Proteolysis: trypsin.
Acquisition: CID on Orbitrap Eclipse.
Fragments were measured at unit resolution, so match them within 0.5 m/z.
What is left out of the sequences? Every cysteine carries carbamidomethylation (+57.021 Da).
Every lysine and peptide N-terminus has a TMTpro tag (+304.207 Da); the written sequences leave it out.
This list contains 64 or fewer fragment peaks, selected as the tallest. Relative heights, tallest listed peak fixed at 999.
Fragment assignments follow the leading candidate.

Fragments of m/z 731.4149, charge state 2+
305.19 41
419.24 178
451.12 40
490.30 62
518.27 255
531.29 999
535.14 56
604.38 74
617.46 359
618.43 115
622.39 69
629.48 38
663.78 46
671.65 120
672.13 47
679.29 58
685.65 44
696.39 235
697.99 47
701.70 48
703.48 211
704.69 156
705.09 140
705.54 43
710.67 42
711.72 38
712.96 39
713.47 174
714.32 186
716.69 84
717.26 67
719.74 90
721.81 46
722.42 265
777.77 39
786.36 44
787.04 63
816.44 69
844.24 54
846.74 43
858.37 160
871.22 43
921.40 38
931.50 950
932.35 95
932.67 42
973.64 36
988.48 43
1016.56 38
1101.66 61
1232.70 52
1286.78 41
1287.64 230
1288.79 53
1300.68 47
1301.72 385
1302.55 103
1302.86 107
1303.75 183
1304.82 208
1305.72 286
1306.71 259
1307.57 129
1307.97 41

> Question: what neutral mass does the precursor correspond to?
Neutral mass: 1460.815 Da; formula: (m/z − 1.00728) × 2.

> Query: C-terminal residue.
R (arginine).

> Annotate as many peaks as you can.
531.29  y5
604.38  b3
717.26  b4
722.42  p-H2O^2+
816.44  b5
858.37  y8
931.50  b6
932.35  b6 isotope
988.48  b7
1101.66  b8
1287.64  b10
1288.79  b10 isotope

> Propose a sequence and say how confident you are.
GLELVDGLADR, 0.98

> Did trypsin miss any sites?
No, none.